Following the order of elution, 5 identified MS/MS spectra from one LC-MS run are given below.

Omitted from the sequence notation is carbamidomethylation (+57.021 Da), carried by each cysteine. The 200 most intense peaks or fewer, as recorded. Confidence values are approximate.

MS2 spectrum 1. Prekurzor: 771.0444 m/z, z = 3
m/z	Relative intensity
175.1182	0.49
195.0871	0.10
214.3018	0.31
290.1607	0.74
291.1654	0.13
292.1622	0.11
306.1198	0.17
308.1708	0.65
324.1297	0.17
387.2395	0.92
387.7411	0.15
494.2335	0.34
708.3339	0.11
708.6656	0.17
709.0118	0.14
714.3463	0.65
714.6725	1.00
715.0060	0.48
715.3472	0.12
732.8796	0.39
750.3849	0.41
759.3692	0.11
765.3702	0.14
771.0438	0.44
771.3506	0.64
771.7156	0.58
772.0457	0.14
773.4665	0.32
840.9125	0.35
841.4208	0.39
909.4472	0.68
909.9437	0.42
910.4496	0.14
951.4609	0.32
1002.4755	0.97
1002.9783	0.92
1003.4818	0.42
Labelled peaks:
- 175.1182: y1
- 195.0871: int. HG
- 290.1607: b3-H2O
- 291.1654: b3-H2O isotope
- 306.1198: int. HGE-H2O
- 308.1708: b3
- 324.1297: int. HGE
- 387.2395: y6++
- 387.7411: y6++ isotope
- 494.2335: b5
- 732.8796: y13++
- 765.3702: prec-NH3+++
- 771.0438: prec+++
- 773.4665: y6
- 840.9125: y15++
- 841.4208: y15++ isotope
- 909.4472: y16++
- 909.9437: y16++ isotope
- 910.4496: y16++ 2nd isotope
- 1002.4755: y18++
- 1002.9783: y18++ isotope
- 1003.4818: y18++ 2nd isotope
Sequences that fit:
1. GIHGEHSESEGGVFDLSNKRR (90%)
Mods: none | Theoretical neutral mass: 2310.1101 Da | Cleavages seen: 6 of 20 | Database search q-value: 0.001

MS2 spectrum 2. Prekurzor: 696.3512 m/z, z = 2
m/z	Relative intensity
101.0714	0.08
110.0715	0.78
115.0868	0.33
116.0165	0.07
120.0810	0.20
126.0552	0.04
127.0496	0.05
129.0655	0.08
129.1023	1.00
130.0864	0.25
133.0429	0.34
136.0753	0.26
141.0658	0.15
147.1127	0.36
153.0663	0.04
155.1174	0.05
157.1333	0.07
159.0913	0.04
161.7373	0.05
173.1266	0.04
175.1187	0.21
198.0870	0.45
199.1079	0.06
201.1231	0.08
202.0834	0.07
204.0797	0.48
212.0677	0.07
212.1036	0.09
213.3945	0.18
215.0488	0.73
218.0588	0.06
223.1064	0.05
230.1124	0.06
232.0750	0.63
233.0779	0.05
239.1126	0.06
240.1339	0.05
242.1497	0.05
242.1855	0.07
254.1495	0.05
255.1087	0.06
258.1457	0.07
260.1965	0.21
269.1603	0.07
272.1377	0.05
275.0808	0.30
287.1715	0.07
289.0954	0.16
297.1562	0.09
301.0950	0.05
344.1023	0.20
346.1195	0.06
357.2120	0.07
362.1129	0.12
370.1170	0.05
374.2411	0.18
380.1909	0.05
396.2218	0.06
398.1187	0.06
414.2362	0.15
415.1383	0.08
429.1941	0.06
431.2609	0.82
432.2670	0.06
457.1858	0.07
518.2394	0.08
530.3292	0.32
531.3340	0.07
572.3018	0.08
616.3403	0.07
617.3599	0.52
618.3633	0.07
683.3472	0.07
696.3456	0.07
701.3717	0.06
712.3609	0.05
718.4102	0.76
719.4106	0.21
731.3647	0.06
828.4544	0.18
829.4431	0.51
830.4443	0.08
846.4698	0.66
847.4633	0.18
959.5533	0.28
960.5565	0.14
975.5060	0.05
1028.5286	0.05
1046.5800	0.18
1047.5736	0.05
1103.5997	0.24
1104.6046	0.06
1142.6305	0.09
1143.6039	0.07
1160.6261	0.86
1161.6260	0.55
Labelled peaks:
- 101.0714: immonium Q
- 129.1023: y1-H2O
- 130.0864: y1-NH3
- 133.0429: immonium C(cam)
- 147.1127: y1
- 173.1266: int. SI-CO
- 201.1231: int. SI
- 202.0834: int. GGS
- 204.0797: a2
- 212.1036: int. QT-H2O
- 218.0588: int. CG
- 230.1124: int. QT
- 232.0750: b2
- 233.0779: b2 isotope
- 240.1339: int. GSI-H2O
- 242.1497: int. IQ
- 242.1855: y2-H2O
- 258.1457: int. GSI
- 260.1965: y2
- 275.0808: int. CGG
- 289.0954: b3
- 346.1195: b4
- 357.2120: y3-NH3
- 362.1129: int. CGGS
- 374.2411: y3
- 414.2362: y4-NH3
- 415.1383: b5-H2O
- 431.2609: y4
- 432.2670: y4 isotope
- 530.3292: y5
- 531.3340: y5 isotope
- 572.3018: y12-NH3++
- 617.3599: y6
- 618.3633: y6 isotope
- 696.3456: prec++
- 718.4102: y7
- 719.4106: y7 isotope
- 828.4544: y8-H2O
- 829.4431: y8-NH3
- 830.4443: y8-NH3 isotope
- 846.4698: y8
- 959.5533: y9
- 960.5565: y9 isotope
- 1046.5800: y10
- 1103.5997: y11
- 1104.6046: y11 isotope
- 1142.6305: y12-H2O
- 1143.6039: y12-NH3
- 1160.6261: y12
- 1161.6260: y12 isotope
Sequences that fit:
1. ACGGSIQTSVGNLK (99%)
Mods: only the fixed ones | Theoretical neutral mass: 1390.6875 Da | Cleavages seen: 12 of 13 | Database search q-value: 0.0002

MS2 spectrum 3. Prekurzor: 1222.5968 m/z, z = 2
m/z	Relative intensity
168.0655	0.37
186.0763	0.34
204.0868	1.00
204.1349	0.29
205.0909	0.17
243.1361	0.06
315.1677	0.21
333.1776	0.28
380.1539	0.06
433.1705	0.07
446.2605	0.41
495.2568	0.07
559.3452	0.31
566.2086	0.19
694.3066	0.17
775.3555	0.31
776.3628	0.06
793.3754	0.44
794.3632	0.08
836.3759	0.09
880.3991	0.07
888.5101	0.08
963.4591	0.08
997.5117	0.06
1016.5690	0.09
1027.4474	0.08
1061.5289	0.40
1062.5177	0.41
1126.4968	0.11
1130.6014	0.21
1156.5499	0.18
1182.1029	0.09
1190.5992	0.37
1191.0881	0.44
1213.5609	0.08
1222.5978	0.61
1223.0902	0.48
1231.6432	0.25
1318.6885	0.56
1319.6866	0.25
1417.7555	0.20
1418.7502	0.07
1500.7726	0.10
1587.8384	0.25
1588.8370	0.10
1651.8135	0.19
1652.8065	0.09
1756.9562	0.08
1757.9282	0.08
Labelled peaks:
- 204.1349: y2
- 243.1361: int. LE
- 315.1677: y3-H2O
- 333.1776: y3
- 433.1705: b4-H2O
- 446.2605: y4
- 559.3452: y5
- 566.2086: b5
- 694.3066: b6
- 775.3555: b7-H2O
- 776.3628: b7-H2O isotope
- 793.3754: b7
- 880.3991: b8
- 888.5101: y8
- 997.5117: y20++
- 1016.5690: y10
- 1027.4474: b9
- 1062.5177: b10-CH4SO
- 1126.4968: b10
- 1130.6014: y12
- 1190.5992: prec-CH4SO++
- 1213.5609: b11
- 1222.5978: prec++
- 1223.0902: prec++ isotope
- 1231.6432: y13
- 1318.6885: y14
- 1319.6866: y14 isotope
- 1417.7555: y15
- 1418.7502: y15 isotope
- 1651.8135: y17
- 1652.8065: y17 isotope
Sequences that fit:
1. YGTEDKVSM(ox)VSTGGGASLELLEGK (99%)
Mods: oxidation on M9 | Theoretical neutral mass: 2443.1788 Da | Cleavages seen: 15 of 23 | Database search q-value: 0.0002

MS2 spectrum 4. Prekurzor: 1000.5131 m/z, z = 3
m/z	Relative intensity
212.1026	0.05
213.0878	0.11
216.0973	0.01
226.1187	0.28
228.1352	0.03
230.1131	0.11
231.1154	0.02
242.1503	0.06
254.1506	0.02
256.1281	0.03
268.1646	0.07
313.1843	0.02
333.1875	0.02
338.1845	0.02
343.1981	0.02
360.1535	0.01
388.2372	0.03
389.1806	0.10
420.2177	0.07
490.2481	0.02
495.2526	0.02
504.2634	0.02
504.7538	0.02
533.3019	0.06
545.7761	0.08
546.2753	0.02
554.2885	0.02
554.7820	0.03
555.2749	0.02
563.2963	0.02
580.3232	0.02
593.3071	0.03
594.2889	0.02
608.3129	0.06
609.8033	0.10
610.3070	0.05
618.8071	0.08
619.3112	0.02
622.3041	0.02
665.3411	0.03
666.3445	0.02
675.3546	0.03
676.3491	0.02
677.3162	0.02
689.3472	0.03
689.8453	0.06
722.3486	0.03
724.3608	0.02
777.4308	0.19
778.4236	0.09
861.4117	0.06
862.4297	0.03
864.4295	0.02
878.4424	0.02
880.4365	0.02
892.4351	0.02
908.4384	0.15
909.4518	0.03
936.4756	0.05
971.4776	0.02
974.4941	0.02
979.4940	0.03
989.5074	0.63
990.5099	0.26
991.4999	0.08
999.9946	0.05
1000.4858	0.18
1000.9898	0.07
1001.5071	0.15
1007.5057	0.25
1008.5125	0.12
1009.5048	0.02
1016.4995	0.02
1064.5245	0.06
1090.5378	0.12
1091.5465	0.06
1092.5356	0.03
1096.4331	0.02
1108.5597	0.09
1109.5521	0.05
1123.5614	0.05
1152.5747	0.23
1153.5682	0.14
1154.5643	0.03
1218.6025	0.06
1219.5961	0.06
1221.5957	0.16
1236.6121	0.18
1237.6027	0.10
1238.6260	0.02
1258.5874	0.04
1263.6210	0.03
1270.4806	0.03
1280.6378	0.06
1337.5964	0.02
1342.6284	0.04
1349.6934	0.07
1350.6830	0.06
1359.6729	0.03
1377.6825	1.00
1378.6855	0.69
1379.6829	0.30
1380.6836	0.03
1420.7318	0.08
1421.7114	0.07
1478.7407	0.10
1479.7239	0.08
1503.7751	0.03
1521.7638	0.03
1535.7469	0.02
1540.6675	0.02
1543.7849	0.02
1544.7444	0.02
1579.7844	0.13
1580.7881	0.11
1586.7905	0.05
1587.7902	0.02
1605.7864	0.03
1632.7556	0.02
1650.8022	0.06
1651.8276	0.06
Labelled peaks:
- 212.1026: int. TQ-H2O
- 213.0878: int. PD
- 226.1187: int. PQ
- 230.1131: int. TQ
- 231.1154: int. TQ isotope
- 242.1503: int. LQ
- 268.1646: b3-H2O
- 313.1843: int. QIA
- 333.1875: y3
- 343.1981: int. TLQ
- 389.1806: int. PQY
- 420.2177: y4
- 495.2526: y9++
- 504.2634: b10++
- 533.3019: y5
- 545.7761: b11-H2O++
- 546.2753: b11-H2O++ isotope
- 554.7820: b11++
- 580.3232: a6
- 608.3129: b6
- 609.8033: b12-H2O++
- 610.3070: b12-H2O++ isotope
- 618.8071: b12++
- 619.3112: b12++ isotope
- 665.3411: b7
- 666.3445: b7 isotope
- 675.3546: b13++
- 689.3472: y12++
- 722.3486: b8
- 777.4308: y7
- 880.4365: a9
- 908.4384: b9
- 989.5074: y9
- 990.5099: y9 isotope
- 1007.5057: b10
- 1008.5125: b10 isotope
- 1090.5378: b11-H2O
- 1091.5465: b11-H2O isotope
- 1108.5597: b11
- 1152.5747: y10
- 1153.5682: y10 isotope
- 1154.5643: y10 2nd isotope
- 1218.6025: b12-H2O
- 1219.5961: b12-H2O isotope
- 1236.6121: b12
- 1263.6210: y11-NH3
- 1280.6378: y11
- 1349.6934: b13
- 1359.6729: y12-H2O
- 1377.6825: y12
- 1378.6855: y12 isotope
- 1379.6829: y12 2nd isotope
- 1380.6836: y12 3rd isotope
- 1420.7318: b14
- 1478.7407: y13
- 1503.7751: b15-H2O
- 1521.7638: b15
- 1579.7844: y14
- 1580.7881: y14 isotope
- 1605.7864: b16-NH3
- 1650.8022: y15
Sequences that fit:
1. ATLQGHGGWVTQIATTPQYPDMILSASR (90%)
Mods: none | Theoretical neutral mass: 2998.4971 Da | Cleavages seen: 18 of 27 | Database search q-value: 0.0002

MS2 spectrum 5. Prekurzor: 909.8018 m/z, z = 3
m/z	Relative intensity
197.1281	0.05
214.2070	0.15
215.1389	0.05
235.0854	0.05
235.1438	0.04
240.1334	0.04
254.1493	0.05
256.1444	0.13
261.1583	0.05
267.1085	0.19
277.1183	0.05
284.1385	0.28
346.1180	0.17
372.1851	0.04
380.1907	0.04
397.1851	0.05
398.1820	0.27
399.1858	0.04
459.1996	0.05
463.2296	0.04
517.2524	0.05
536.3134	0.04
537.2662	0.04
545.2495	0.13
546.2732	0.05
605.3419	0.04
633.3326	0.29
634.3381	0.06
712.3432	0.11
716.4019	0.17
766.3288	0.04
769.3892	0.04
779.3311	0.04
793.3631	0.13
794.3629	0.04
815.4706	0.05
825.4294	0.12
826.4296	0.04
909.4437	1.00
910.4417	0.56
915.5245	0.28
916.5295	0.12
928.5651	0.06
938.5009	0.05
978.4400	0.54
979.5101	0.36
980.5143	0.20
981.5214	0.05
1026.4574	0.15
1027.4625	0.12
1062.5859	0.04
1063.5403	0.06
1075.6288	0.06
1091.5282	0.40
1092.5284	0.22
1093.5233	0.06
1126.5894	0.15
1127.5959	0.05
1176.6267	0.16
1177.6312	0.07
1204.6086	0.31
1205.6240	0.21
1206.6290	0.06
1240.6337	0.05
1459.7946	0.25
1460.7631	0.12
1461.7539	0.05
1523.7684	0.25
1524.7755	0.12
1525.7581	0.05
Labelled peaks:
- 197.1281: int. PV
- 215.1389: int. TL
- 254.1493: int. PVG
- 256.1444: int. PW-CO
- 267.1085: b2
- 284.1385: int. PW
- 346.1180: int. CGQ
- 397.1851: b7++
- 398.1820: int. PWN
- 399.1858: int. PWN isotope
- 459.1996: int. ICGQ
- 463.2296: b4
- 537.2662: b10-H2O++
- 545.2495: int. PWNF
- 546.2732: b10++
- 605.3419: a6
- 633.3326: b6
- 634.3381: b6 isotope
- 769.3892: y6
- 793.3631: b7
- 794.3629: b7 isotope
- 915.5245: y8-CH4SO
- 916.5295: y8-CH4SO isotope
- 978.4400: b9
- 1091.5282: b10
- 1092.5284: b10 isotope
- 1093.5233: b10 2nd isotope
- 1126.5894: y9
- 1127.5959: y9 isotope
- 1204.6086: b11
- 1240.6337: y10
- 1523.7684: y12
- 1524.7755: y12 isotope
Sequences that fit:
1. HEPVGICGQIIPWNFPINM(ox)FTLK (99%)
Mods: oxidation on M19 | Theoretical neutral mass: 2726.3713 Da | Cleavages seen: 10 of 22 | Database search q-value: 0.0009

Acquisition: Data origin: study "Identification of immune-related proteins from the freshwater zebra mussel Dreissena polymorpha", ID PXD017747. The origin of the sample is Dreissena polymorpha. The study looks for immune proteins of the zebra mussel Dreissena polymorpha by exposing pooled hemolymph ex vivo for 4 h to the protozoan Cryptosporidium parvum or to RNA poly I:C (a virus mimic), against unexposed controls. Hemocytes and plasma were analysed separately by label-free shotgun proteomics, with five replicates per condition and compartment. The enzyme used for digestion was trypsin. The instrument was Q Exactive HF.